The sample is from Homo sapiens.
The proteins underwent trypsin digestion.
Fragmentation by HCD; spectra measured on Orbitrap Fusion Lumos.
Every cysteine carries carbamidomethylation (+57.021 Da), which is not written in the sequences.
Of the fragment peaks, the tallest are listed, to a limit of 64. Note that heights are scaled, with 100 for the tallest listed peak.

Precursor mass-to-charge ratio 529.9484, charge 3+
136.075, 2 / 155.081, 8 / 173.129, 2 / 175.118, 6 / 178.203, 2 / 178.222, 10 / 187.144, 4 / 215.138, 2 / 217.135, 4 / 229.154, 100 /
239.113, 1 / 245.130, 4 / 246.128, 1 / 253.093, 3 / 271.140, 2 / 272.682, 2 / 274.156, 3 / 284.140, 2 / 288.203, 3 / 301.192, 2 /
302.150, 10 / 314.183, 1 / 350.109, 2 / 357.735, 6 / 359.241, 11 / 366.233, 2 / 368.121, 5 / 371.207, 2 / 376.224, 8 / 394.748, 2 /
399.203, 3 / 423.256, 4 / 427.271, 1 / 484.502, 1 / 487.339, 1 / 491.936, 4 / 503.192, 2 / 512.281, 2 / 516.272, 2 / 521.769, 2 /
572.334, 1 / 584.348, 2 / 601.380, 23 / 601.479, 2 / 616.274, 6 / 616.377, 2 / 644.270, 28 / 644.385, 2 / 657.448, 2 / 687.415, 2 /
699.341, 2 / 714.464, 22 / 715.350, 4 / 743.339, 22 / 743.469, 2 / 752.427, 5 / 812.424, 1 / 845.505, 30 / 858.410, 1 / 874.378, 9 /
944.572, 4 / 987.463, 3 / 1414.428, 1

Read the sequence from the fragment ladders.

The 3+ precursor at m/z 529.9484 corresponds to a neutral mass of 1586.823 Da.

Start at 19.018 (water plus a proton) and follow the y series from the C-terminus:
y1 175.118: +156.100 = R
y2 288.203: +113.085 = L/I
y3 359.241: +71.038 = A
y? 601.380: +242.139 = a gap that fits E + L/I, or K + N (order open)
y? 714.464: +113.084 = L/I
y? 845.505: +131.041 = M
y? 944.572: +99.067 = V
From: last y ion; to: whole peptide (MH+); difference: 643.26 = a gap of unknown composition

From a start of one proton (1.007), the b ions read from the N-terminal end:
b2 253.093: +252.086 = a gap that fits D + H (order open)
b3 368.121: +115.028 = D
b5 644.270: +276.149 = a gap that fits L/I + Y (order open)
b6 743.339: +99.069 = V
b7 874.378: +131.039 = M
b8 987.463: +113.085 = L/I

Combined: (252.086 Da)D(276.149 Da)VML(242.139 Da)ALR. These steps give only the mass of each gap. L is written for L/I.

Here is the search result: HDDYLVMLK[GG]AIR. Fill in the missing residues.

252.086 = HD (calculated 252.086)
276.149 = YL (calculated 276.147)
242.139 = K[GG] (calculated 242.138)
Whole peptide: calculated 1586.824 Da, measured 1586.823.

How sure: 0.99
Assigned peaks: 136.075 [imm. Y] | 175.118 [y1+] | 253.093 [b2+] | 288.203 [y2+] | 301.192 [y4++] | 314.183 [internal K[GG]A] | 350.109 [b3-H2O+] | 357.735 [y5++] | 359.241 [y3+] | 368.121 [b3+] | 376.224 [internal YLV] | 423.256 [y6++] | 584.348 [y4-NH3+] | 601.380 [y4+] | 616.274 [a5+] | 644.270 [b5+] | 714.464 [y5+] | 743.339 [b6+] | 845.505 [y6+] | 874.378 [b7+] | 944.572 [y7+] | 987.463 [b8+]